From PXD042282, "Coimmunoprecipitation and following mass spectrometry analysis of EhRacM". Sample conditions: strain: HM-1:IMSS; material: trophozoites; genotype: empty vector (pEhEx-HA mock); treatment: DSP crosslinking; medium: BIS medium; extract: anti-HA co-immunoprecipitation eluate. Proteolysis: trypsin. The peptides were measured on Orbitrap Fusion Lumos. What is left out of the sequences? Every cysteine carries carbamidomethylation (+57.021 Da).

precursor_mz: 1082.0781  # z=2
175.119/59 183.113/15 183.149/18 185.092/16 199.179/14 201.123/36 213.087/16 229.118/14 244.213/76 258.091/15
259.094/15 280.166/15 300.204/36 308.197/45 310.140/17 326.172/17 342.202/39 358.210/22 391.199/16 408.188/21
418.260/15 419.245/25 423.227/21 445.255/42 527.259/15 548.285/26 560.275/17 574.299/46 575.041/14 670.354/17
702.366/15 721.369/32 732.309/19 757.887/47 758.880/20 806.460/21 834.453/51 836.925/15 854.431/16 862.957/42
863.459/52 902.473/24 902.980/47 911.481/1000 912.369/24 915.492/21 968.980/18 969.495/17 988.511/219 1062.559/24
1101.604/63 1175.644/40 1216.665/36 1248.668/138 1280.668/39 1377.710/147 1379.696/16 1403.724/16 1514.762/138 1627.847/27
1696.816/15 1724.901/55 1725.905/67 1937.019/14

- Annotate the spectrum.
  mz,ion
175.119,y1
419.245,y3
548.285,y4
988.511,y8
1101.604,y9
1248.668,y10
1377.710,y11
1514.762,y12
757.887,y12++
1627.847,y13
1724.901,y14
862.957,y14++
911.481,y15++
342.202,b3
915.492,b8
1062.559,b9
1175.644,b10
902.473,y15-H2O++
199.179,a2
185.092,internal DP-CO
201.123,internal LD-CO
213.087,internal DP
229.118,internal LD
259.094,internal EE
308.197,internal PPL
310.140,internal DPP
326.172,internal LDP
358.210,internal FLP
445.255,internal PPLH
527.259,internal LHEF
574.299,internal PPLHE
721.369,internal PPLHEF
863.459,y14++ 13C
902.980,y15-H2O++ 13C
1725.905,y14 13C

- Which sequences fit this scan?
  - LLDPPLHEFLPTLEELMR (99%)

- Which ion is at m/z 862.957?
  The peak at m/z 862.957 is assigned to y14++, which represents the last 14 residues (PLHEFLPTLEELMR), charge 2+.

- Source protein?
  Pyruvate, phosphate dikinase (PPDK, P37213), residues 618 to 635.

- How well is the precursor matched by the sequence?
  The calculated m/z comes out at 1082.0796, for an error of -1.3 ppm.